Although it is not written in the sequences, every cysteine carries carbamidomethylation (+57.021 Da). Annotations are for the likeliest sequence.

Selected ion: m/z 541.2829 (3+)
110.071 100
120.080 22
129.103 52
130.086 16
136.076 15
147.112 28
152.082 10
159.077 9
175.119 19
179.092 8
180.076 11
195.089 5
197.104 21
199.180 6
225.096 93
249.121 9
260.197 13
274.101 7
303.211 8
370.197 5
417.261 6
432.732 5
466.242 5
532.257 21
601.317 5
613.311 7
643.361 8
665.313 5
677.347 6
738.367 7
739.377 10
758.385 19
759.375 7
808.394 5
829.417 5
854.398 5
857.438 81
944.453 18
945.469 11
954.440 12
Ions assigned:
imm(F)	120.080
y1-H2O+	129.103
y1-NH3+	130.086
y1+	147.112
y2+	260.197
b3+	417.261
y7++	432.732
y5-CH4SO+	601.317
b5+	643.361
y5+	665.313
b12++	738.367
b6+	758.385
b7+	829.417
Possible peptides:
  FRLPEN[+0.9840]AKM[+15.9949]EEIK 0.99
Chemical formula: C71H116N18O23S
Monoisotopic mass: 1620.8181 Da
Precursor error: +5.4 ppm
Explained intensity: 27%
Bond coverage: 7 of 12
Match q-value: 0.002
Observed mass: 1620.827 Da

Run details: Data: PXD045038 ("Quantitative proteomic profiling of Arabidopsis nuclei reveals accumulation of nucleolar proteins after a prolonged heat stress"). The analysed material came from Arabidopsis thaliana. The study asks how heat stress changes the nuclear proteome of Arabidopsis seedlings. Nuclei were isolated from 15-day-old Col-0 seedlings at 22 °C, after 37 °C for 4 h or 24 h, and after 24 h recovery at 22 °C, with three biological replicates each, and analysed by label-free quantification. Percoll-gradient nuclei isolation from seedlings; nuclear proteins stacked in SDS-PAGE gel, in-gel trypsin digestion; nanoAcquity nanoLC coupled to Q Exactive Plus, data-dependent acquisition, label-free XIC quantification (Proline). Conditions of this sample: strain: Col-0; material: seedling nuclei; time: 15-day-old seedlings; medium: MS medium with 1% sucrose; extract: nuclear protein extract. Digestion enzyme: trypsin. Tandem mass spectra were obtained on Q Exactive Plus.